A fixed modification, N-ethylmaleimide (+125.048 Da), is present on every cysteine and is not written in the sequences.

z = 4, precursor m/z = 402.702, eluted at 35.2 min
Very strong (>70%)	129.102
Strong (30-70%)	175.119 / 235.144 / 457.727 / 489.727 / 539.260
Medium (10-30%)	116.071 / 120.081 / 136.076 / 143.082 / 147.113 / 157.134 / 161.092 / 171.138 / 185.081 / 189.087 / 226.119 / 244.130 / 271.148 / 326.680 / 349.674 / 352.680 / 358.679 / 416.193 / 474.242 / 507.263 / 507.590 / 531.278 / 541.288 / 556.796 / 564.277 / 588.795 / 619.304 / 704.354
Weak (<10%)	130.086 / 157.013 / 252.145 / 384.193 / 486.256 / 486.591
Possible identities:
1. STDKVVFDEHM[Oxidation]RK (0.99)
Elemental formula: C68H110N20O23S | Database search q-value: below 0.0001 | From protein: LD15904p (pzg, Q9VP57)
Matched peaks:
y1 147.113
y5(2+) 358.679
y6(2+) 416.193
y7(2+) 489.727
y8(2+) 539.260
y9(2+) 588.795
y12(3+) 507.590
b2 189.087
b5 531.278
y1-H2O 129.102
y1-NH3 130.086
y5-CH4SO(2+) 326.680
y5-H2O(2+) 349.674
y6-CH4SO(2+) 384.193
y7-CH4SO(2+) 457.727
y8-CH4SO(2+) 507.263
y9-CH4SO(2+) 556.796
a2 161.092
imm(F) 120.081

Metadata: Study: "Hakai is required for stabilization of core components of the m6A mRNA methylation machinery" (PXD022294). The material is from Drosophila melanogaster. Experimental condition: strain: S2R+; material: cells; genotype: control knockdown (lacZ dsRNA). Digestion: trypsin. These are HCD spectra acquired on Q Exactive Plus.